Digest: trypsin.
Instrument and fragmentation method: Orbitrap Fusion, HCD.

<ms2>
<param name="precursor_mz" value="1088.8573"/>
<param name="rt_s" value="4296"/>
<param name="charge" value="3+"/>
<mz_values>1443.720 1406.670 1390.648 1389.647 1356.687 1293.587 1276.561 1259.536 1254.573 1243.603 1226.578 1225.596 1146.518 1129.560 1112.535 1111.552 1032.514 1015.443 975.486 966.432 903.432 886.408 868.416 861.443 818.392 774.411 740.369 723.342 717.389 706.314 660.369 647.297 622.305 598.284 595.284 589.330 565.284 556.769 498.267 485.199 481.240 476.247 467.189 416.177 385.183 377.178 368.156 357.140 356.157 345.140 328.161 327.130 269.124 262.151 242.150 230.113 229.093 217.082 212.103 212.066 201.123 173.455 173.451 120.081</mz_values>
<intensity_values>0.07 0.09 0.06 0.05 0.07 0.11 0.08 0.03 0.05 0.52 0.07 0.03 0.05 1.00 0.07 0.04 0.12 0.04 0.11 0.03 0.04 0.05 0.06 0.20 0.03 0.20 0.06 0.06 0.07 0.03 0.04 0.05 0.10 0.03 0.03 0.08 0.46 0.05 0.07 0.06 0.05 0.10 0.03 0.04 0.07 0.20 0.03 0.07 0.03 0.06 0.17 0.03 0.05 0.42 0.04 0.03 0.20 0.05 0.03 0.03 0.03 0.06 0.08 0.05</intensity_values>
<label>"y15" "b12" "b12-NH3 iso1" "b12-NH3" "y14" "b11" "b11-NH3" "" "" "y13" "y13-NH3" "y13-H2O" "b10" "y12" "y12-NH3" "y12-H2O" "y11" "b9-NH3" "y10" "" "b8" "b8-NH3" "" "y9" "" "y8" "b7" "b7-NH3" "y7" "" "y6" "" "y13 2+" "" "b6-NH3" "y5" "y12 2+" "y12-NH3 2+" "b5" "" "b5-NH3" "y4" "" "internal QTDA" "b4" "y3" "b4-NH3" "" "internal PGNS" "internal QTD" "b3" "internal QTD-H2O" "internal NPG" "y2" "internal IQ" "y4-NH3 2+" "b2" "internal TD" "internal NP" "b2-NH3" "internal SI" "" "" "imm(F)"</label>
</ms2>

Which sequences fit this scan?
NNVGLNQYENFIQTDASINPGNSGGALVDSR, very strong, 99%

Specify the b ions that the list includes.
b2, b3, b4, b5, b7, b8, b10, b11 and b12.